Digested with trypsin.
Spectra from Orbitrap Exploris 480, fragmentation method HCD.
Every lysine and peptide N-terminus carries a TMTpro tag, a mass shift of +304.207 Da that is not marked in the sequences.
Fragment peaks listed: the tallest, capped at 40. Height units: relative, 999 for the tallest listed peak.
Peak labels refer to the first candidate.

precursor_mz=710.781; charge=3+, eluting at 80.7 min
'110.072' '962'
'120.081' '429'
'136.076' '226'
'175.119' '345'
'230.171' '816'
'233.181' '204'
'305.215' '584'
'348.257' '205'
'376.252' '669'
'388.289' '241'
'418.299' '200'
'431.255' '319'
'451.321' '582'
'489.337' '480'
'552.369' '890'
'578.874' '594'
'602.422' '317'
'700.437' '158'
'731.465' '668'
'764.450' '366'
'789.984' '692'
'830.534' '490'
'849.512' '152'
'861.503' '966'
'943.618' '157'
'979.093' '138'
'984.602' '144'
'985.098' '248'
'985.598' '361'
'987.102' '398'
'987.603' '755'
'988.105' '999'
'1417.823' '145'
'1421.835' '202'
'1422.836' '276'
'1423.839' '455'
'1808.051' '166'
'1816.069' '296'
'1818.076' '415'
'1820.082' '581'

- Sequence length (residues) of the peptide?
  14 residues long.

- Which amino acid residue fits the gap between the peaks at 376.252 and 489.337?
  The spacing of 113.085 matches leucine or isoleucine (L/I), whose residue mass is 113.084.

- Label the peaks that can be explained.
  - 451.321: y1 +K
- 552.369: y2 +T
- 764.450: y4 +PD
- 861.503: y5 +P
- 431.255: y5^2+
- 700.437: y10^2+
- 376.252: b1 +A
- 489.337: b2 +L
- 602.422: b3 +L
- 731.465: b4 +E
- 830.534: b5 +V
- 943.618: b6 +L
- 578.874: b8^2+ +GR
- 789.984: b12^2+
- 348.257: a1
- 305.215: cleaved tag

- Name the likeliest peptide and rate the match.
  ALLEVLGRLPPDTK
Estimated probability: 0.99

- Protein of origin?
  Hydroxyacylglutathione hydrolase, mitochondrial (Hagh, Q99KB8), residues 204 to 217.

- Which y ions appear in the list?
  y1, y2, y4, y5 and y10.